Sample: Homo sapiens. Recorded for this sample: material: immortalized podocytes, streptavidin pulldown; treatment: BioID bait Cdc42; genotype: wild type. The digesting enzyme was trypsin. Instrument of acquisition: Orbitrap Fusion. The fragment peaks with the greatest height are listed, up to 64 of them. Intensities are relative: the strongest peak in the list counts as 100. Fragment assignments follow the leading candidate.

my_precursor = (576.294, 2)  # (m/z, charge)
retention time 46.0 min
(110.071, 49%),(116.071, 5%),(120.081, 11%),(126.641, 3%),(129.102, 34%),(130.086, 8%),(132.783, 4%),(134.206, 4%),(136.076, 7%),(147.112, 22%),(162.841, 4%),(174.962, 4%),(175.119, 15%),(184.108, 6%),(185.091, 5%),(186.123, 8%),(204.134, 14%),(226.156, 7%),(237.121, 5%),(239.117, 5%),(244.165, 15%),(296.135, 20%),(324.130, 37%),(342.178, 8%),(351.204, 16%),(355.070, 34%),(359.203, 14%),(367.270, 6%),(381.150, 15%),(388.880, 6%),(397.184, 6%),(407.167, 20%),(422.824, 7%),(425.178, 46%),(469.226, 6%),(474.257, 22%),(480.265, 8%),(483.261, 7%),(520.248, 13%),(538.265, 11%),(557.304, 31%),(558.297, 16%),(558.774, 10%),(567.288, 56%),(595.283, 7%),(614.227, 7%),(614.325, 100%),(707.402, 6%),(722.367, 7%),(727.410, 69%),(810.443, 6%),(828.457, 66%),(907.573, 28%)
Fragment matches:
ion	m/z
y1 +R	175.119
y3 +PS	359.203
y5 +PT	557.304
y6 +G	614.325
y7 +L	727.410
y8 +T	828.457
y9++ +H	483.261
b3 +[+27.9949]-SAH	324.130
b4 +T	425.178
b5 +L	538.265
b6 +G	595.283
y3-NH3	342.178
y8-H2O	810.443
y9-H2O++	474.257
b4-H2O	407.167
b5-H2O	520.248
a3	296.135
a4	397.184
parent-H2O++	567.288
internal-PS	185.091
immonium H	110.071
Leading candidate: [+27.9949]-SAHTLGPTPSR - 80%; S[+27.9949]AHTLGPTPSR - 5%
Species: Homo sapiens
Precursor neutral mass: 1150.573 Da